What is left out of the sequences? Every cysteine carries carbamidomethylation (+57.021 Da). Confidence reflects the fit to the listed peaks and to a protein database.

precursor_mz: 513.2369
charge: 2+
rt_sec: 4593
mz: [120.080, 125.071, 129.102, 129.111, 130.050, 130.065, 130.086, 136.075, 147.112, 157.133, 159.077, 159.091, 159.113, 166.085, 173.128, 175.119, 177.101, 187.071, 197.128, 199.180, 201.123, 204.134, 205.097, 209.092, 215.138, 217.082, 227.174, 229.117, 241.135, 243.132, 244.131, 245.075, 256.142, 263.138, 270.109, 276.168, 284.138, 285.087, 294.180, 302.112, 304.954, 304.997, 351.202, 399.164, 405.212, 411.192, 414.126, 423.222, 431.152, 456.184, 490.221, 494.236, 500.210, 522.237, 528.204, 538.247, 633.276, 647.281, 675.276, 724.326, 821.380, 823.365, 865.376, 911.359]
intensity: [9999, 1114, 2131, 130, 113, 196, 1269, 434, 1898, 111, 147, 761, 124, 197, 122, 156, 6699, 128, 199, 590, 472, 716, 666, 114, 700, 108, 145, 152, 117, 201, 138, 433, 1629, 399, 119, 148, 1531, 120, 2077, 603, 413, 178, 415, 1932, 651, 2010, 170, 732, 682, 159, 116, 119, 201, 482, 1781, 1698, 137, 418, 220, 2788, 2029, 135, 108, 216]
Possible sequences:
* GFPWDEFK (high, 99%)
Elemental formula: C51H64N10O13
Mass error: -6.0 ppm
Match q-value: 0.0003
From protein: FAS-associated factor 1 (Faf1, P54731)
Position in protein: 606-613
Observed mass: 1024.459 Da
Residues whose order the peaks leave open: G1-F2
Explained peaks:
mz,ion
147.112,y1
294.180,y2
423.222,y3
538.247,y4
724.326,y5
821.380,y6
411.192,y6++
205.097,b2
129.102,y1-H2O
130.086,y1-NH3
276.168,y2-H2O
405.212,y3-H2O
284.138,b3-H2O
177.101,a2
217.082,int. DE-CO
245.075,int. DE
302.112,int. WD
399.164,int. PWD
431.152,int. WDE
528.204,int. PWDE
675.276,int. PWDEF
120.080,imm F
159.091,imm W

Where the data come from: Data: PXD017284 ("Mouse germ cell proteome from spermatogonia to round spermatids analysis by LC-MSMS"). The analysed material came from Mus musculus. The peptides come from proteins digested with trypsin. Setup: Q Exactive HF, HCD.